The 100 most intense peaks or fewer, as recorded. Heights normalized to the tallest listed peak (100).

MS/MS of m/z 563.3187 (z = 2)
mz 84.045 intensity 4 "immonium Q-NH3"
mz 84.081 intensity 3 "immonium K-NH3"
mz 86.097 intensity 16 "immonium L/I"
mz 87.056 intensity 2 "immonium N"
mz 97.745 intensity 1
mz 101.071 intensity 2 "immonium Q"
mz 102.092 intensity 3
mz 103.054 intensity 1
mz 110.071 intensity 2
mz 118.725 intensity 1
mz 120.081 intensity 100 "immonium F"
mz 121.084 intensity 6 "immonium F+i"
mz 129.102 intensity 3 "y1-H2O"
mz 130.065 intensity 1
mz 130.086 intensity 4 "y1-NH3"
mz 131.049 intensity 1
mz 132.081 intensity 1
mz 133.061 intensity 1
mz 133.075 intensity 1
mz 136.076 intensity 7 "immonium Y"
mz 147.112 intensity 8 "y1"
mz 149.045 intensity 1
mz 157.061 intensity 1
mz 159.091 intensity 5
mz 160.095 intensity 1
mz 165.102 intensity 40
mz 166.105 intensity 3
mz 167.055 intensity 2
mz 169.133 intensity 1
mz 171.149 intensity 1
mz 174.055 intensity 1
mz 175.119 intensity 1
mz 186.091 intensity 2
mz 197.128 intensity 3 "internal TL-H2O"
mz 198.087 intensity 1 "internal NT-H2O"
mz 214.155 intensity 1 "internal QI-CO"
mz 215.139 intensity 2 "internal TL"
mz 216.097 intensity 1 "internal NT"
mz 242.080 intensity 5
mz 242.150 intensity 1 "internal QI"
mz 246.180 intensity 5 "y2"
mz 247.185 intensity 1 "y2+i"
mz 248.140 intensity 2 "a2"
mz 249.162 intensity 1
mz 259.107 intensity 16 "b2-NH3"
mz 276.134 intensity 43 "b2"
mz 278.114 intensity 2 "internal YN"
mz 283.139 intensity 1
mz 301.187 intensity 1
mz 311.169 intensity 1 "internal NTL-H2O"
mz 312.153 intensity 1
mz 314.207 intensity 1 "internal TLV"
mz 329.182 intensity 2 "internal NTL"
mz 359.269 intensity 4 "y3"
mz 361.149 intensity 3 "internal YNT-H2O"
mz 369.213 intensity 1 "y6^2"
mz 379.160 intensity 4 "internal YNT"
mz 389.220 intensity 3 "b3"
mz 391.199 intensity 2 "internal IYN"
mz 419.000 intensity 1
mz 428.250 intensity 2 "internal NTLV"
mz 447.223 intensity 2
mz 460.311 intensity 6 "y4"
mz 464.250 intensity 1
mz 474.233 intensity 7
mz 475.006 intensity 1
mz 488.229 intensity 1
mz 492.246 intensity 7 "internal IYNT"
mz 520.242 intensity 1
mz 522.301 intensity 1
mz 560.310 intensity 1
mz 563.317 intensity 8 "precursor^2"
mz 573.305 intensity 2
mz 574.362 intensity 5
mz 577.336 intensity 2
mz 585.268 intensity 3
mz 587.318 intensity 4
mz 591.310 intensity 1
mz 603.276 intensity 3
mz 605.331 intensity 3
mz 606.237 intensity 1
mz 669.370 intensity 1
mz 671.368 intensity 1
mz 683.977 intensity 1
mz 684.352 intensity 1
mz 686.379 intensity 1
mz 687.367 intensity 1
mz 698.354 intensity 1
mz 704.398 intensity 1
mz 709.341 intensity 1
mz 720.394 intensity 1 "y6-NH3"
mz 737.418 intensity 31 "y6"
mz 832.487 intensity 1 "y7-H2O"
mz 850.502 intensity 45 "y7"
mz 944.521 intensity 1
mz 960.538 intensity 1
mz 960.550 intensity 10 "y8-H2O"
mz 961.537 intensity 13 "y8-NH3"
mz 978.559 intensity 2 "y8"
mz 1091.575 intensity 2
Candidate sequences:
  FQIYNTLVK - very high, 99%
Mods: none
Error: -0.1 ppm
Cleavages seen: 7 of 8
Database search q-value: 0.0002
Precursor neutral mass: 1124.623 Da
Order not fixed by the main ion series: Y4-N5

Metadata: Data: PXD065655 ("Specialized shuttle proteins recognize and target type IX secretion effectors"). The material is from Flavobacterium johnsoniae. Sample conditions: strain: CJ1827 (streptomycin-resistant derivative of ATCC 17061); material: cell lysate; medium: Casitone Yeast Extract (CYE); extract: anti-GFP co-immunoprecipitation after DSSO cross-linking. Digestion was done with trypsin. Acquisition instrument: Q Exactive Plus. Fragments with a clear isotope pattern were recalculated as singly charged ions.